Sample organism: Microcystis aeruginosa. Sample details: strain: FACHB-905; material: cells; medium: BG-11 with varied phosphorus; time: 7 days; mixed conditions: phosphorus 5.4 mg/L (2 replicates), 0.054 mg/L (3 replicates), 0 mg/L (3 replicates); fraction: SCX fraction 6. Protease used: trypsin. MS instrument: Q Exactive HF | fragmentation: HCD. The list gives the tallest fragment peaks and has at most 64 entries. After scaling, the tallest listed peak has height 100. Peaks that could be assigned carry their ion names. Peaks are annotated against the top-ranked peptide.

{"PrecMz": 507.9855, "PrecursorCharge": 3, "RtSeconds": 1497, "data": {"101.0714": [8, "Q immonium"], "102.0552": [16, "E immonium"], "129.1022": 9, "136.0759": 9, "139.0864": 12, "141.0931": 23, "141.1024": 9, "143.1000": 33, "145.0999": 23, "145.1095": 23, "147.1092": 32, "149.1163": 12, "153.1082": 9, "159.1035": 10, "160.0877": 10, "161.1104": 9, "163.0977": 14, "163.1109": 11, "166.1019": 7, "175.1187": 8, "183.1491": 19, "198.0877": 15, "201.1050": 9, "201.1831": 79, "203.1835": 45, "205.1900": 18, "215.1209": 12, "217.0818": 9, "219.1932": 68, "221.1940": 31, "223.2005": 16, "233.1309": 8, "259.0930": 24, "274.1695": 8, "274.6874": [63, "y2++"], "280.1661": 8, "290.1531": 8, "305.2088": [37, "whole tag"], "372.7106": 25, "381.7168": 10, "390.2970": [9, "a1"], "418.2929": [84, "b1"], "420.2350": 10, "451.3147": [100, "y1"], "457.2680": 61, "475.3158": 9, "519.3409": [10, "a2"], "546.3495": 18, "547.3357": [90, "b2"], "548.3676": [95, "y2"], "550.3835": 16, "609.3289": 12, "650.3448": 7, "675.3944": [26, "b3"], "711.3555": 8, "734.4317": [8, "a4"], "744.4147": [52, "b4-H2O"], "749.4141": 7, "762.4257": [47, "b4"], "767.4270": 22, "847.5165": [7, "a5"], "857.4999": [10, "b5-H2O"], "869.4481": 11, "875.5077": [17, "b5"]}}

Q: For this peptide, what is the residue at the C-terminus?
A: It is lysine (K).

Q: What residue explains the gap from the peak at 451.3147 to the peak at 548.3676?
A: The distance between the peaks is 97.0529, which fits the residue mass of proline (P), 97.0528.

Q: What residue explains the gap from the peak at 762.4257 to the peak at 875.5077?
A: The difference is 113.0820, which corresponds to leucine or isoleucine (L/I), residue mass 113.0841.

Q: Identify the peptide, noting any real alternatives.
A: [+304.2054]-LEQSLVPK[+304.2054]
Est. probability: 0.99
Lower-ranked matches: none

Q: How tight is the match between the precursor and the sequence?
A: The calculated m/z comes out at 507.9869, for an error of -2.7 ppm.

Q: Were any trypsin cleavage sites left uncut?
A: No site was missed.